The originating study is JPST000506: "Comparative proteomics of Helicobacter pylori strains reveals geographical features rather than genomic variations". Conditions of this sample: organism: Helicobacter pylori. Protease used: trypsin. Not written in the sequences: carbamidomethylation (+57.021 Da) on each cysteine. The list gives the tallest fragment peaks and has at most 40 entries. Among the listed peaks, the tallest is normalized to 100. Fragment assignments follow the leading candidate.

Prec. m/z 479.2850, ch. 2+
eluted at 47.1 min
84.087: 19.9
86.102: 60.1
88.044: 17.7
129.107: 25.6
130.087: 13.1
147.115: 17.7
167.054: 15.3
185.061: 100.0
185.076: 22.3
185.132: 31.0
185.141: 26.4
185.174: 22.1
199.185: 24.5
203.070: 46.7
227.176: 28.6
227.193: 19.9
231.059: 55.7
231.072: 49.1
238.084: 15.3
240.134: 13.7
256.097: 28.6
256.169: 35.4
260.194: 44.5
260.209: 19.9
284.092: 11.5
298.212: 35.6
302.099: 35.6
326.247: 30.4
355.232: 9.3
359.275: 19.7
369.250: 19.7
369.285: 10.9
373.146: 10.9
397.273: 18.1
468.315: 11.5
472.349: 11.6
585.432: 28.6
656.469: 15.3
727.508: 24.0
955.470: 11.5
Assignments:
| m/z | ion |
|---|---|
| 130.09 | y1-NH3 |
| 147.12 | y1 |
| 203.07 | a2 |
| 231.06 | b2 |
| 256.17 | internal AAI |
| 260.19 | y2 |
| 284.09 | b3-H2O |
| 298.21 | internal AIL |
| 302.10 | b3 |
| 326.25 | internal ILV |
| 359.28 | y3 |
| 369.25 | internal AAIL |
| 373.15 | b4 |
| 472.35 | y4 |
| 585.43 | y5 |
| 656.47 | y6 |
| 727.51 | y7 |
Top hit: DDAAILVLK (very high)
Modifications: none
Precursor error: +1.3 ppm
Matched intensity: 43%
Bonds covered: 7 of 8
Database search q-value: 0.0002
Neutral mass: 956.555 Da
Order taken from the database: none